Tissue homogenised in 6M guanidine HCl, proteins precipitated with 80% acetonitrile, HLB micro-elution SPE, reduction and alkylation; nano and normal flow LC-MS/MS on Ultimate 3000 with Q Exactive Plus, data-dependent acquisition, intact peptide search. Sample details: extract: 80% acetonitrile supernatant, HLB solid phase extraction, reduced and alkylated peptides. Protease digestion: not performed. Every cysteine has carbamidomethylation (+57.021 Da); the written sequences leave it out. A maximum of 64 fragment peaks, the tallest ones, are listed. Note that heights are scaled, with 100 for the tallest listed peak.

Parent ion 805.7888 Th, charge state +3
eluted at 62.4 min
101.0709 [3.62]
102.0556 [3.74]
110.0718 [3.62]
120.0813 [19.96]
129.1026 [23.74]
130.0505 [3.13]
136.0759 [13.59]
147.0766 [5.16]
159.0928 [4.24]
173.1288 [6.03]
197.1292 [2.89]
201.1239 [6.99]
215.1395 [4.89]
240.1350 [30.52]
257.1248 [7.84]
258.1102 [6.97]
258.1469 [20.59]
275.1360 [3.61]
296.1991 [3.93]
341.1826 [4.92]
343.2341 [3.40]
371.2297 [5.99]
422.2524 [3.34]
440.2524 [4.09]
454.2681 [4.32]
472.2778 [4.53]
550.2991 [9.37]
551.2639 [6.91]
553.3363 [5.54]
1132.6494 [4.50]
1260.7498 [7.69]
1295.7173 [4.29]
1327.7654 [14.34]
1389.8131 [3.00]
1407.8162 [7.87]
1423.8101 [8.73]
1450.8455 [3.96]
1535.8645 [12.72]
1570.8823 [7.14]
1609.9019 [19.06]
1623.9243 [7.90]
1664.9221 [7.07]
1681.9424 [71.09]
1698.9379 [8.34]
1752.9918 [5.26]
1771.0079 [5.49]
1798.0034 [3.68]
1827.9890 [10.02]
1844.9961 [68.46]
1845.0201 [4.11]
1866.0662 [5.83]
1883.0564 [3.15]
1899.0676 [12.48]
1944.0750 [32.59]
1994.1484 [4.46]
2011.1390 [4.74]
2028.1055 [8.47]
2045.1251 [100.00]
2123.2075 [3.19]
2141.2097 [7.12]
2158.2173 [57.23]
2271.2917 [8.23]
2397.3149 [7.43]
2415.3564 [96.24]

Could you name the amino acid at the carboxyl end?
Glutamine (Q)

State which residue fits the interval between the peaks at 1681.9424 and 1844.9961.
The gap is 163.0537, which matches tyrosine (Y), residue mass 163.0633.

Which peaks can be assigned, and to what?
- y(1) +Q, 147.0766
- y(2) +Q, 275.1360
- y(4) +KF, 550.2991
- y(10), 1327.7654
- y(13) +PKE, 1681.9424
- y(14) +Y, 1844.9961
- y(15) +V, 1944.0750
- y(16) +T, 2045.1251
- y(17) +I, 2158.2173
- y(18) +I, 2271.2917
- b(3) +GSI, 258.1469
- b(4) +I, 371.2297
- b(5) +T, 472.2778
- b(16), 1866.0662
- b(17) +K, 1994.1484
- b(18) +F, 2141.2097
- y(1)-17, 130.0505
- y(2)-18, 257.1248
- y(2)-17, 258.1102
- y(13)-17, 1664.9221
- y(14)-17, 1827.9890
- y(16)-17, 2028.1055
- b(3)-18, 240.1350
- b(5)-18, 454.2681
- b(6)-18, 553.3363
- b(18)-18, 2123.2075
- a(4), 343.2341
- precursor, 2415.3564
- int SI-28, 173.1288
- int IT-18, 197.1292
- int SI, 201.1239
- int IT, 215.1395
- imm Q, 101.0709
- imm E, 102.0556
- imm F, 120.0813
- imm Y, 136.0759

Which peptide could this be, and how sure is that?
GSIITVYPKEIRTFFIKFQQ
Conf.: 99%
Competing matches: none in contention

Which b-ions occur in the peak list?
b3, b4, b5, b16, b17 and b18.

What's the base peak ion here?
m/z 2045.1251 is y(16): the last 16 residues (TVYPKEIRTFFIKFQQ), charge 1+.

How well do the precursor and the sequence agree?
Calculation gives m/z 805.7860, hence an error of +3.5 ppm.

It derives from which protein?
Epididymis-specific alpha-mannosidase (Man2b2, O54782), residues 999 to 1018.